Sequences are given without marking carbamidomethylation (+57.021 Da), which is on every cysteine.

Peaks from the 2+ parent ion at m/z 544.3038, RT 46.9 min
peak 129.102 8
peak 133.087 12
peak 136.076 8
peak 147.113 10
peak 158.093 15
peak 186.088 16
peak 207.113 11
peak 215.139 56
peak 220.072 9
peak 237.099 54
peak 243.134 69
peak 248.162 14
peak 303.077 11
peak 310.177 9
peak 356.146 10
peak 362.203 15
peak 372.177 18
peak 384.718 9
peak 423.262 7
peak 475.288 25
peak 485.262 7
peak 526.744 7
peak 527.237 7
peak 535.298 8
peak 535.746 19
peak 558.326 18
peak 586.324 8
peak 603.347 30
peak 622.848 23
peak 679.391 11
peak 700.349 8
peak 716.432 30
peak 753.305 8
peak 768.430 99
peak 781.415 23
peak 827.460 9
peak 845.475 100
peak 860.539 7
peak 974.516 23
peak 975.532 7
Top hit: LEELQLNTK, 0.99
Modified residues: none
Theoretical neutral mass: 1086.5921 Da
Explained intensity: 51%
Backbone bonds with an ion: 8 of 8
From protein: Recoverin (RCVRN, P35243)
Protein positions: 14-22
Measured neutral mass: 1086.593 Da
Residues the ladder does not order: none
Assignments:
mz,ion
147.113,y1
248.162,y2
362.203,y3
475.288,y4
603.347,y5
716.432,y6
845.475,y7
974.516,y8
243.134,b2
372.177,b3
485.262,b4
129.102,y1-H2O
586.324,y5-NH3
827.460,y7-H2O
215.139,a2
535.298,prec-H2O(2+)

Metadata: Source organism: Homo sapiens. Precursor fragmentation: HCD.